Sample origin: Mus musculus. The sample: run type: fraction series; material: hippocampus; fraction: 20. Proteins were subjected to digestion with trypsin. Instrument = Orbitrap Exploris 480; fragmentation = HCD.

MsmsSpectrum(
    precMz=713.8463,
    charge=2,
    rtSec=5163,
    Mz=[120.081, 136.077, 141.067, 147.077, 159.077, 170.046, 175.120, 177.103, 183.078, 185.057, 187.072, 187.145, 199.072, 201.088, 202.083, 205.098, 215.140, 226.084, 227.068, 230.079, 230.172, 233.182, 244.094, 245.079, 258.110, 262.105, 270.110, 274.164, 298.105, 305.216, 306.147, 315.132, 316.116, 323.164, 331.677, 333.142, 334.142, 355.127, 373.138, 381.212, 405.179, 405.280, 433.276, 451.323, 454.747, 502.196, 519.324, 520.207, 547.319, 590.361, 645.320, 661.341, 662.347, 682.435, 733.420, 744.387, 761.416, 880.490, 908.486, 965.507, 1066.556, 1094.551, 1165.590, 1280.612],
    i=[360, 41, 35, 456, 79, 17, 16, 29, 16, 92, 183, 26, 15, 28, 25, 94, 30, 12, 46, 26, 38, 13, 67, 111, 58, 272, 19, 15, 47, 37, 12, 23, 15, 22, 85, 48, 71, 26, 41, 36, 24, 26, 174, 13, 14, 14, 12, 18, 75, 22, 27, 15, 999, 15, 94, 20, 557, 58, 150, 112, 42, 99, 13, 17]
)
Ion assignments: y1 +Q = 147.077, y2 +D = 262.105, y3 +A = 333.142, b1 +[+304.2071]-Q = 433.276, b2 +N = 547.319, b3 +D = 662.347, b4 +V = 761.416, b5 +F = 908.486, b6 +G = 965.507, b7 +E = 1094.551, b8 +A = 1165.590, b9 +D = 1280.612, y2-H2O = 244.094, y2-NH3 = 245.079, y3-H2O = 315.132, y3-NH3 = 316.116, b3-NH3 = 645.320, b4-NH3 = 744.387, a1 = 405.280, a2 = 519.324, a4 = 733.420, a5 = 880.490, a7 = 1066.556, int(GE-CO) = 159.077, int(FG-CO) = 177.103, int(EA-H2O) = 183.078, int(GE) = 187.072, int(EA) = 201.088, int(ND-CO) = 202.083, int(FG) = 205.098, int(ND) = 230.079, int(GEA) = 258.110, int(FGE) = 334.142, int(GEAD) = 373.138, int(FGEA) = 405.179, imm(F) = 120.081, tag ion = 305.216
Proposed peptide: [+304.2071]-QNDVFGEADQ
Match probability: 0.99
PTMs: a TMTpro tag on the N-terminus; Formula: C54[13C]7H92N14[15N]2O23; Calculated mass: 1425.6697 Da; Mass error: +5.9 ppm; Bond coverage: 9 of 9; From protein: Rab GDP dissociation inhibitor alpha (Gdi1, P50396); Neutral mass: 1425.678 Da; Order taken from the database: none